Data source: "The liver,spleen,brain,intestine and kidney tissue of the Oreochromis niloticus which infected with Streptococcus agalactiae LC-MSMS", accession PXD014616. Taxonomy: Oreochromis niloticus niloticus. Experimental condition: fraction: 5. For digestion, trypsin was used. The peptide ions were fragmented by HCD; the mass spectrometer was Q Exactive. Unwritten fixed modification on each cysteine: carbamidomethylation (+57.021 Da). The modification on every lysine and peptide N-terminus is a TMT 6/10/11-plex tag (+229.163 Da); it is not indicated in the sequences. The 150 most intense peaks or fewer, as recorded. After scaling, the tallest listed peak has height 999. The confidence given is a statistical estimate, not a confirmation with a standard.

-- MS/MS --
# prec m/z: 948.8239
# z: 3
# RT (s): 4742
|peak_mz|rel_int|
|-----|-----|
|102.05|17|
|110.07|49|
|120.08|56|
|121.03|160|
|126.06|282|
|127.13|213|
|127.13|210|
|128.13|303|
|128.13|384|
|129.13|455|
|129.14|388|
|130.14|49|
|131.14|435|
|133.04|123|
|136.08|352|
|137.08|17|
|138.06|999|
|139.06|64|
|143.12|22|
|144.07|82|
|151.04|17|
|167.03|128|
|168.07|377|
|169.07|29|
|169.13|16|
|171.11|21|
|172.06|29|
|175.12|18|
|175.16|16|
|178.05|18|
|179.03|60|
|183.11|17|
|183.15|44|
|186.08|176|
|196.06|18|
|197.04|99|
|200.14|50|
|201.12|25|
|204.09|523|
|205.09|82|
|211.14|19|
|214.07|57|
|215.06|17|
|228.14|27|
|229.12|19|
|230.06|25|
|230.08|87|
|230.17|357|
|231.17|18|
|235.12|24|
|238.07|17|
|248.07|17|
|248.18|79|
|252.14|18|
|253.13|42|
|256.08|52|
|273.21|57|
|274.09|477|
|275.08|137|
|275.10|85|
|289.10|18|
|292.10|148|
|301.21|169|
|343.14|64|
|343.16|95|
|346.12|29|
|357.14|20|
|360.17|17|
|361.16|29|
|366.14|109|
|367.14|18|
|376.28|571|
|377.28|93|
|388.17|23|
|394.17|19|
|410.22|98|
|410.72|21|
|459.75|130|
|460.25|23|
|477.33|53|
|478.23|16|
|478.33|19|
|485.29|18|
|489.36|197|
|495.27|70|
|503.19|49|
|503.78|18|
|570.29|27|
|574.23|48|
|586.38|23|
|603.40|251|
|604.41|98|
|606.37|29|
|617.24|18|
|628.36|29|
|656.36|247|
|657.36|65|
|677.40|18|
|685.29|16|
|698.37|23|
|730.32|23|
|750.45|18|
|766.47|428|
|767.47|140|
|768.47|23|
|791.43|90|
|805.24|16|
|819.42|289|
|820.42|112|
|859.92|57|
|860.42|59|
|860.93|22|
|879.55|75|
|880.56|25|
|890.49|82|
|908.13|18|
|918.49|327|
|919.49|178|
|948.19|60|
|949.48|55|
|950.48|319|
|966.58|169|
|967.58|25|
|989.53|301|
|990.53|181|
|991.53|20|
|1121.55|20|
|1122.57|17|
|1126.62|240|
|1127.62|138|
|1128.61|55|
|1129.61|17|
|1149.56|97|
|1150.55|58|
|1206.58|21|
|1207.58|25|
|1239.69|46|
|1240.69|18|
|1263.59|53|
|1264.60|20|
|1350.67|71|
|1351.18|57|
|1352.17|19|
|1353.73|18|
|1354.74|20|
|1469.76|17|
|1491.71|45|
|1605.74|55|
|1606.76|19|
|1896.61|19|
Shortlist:
1. APSGNYVACGGLDNICSIYNLK | 0.99
Molecular formula: C118[13C]8H200N30[15N]2O38S2; Monoisotopic mass: 2843.4352 Da; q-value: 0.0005; Measured neutral mass: 2843.450 Da; Cleavage: one end was not made by the enzyme; Order not fixed by the main ion series: P2-S3, G4-N5, L12-D13
Marked peaks: tag reporter = 127.13; tag reporter = 127.13; tag reporter = 128.13; tag reporter = 128.13; tag reporter = 129.13; tag reporter = 129.14; tag reporter = 130.14; tag reporter = 131.14; immonium C(cam) = 133.04; immonium Y = 136.08; immonium Y isotope = 137.08; internal GGL = 228.14; whole tag = 230.17; whole tag isotope = 231.17; a1 = 273.21; internal CGG = 275.08; internal ACG = 289.10; b1 = 301.21; internal ICS-H2O = 343.14; internal LDN = 343.16; internal ACGG = 346.12; internal ICS = 361.16; y1 = 376.28; y1 isotope = 377.28; internal NIC = 388.17; internal SIYN = 478.23; b3 = 485.29; y2 = 489.36; internal DNIC = 503.19; y3-NH3 = 586.38; y3 = 603.40; y3 isotope = 604.41; a5 = 628.36; b5 = 656.36; b5 isotope = 657.36; y4 = 766.47; y4 isotope = 767.47; y4 2nd isotope = 768.47; y11^2 = 791.43; b6 = 819.42; b6 isotope = 820.42; y5 = 879.55; y5 isotope = 880.56; a7 = 890.49; b7 = 918.49; b7 isotope = 919.49; y6 = 966.58; y6 isotope = 967.58; b8 = 989.53; b8 isotope = 990.53; b8 2nd isotope = 991.53; y7 = 1126.62; y7 isotope = 1127.62; y7 2nd isotope = 1128.61; y7 3rd isotope = 1129.61; b9 = 1149.56; b9 isotope = 1150.55; b10 = 1206.58; b10 isotope = 1207.58; y8 = 1239.69; y8 isotope = 1240.69; b11 = 1263.59; b11 isotope = 1264.60; b13 = 1491.71; b14 = 1605.74; b14 isotope = 1606.76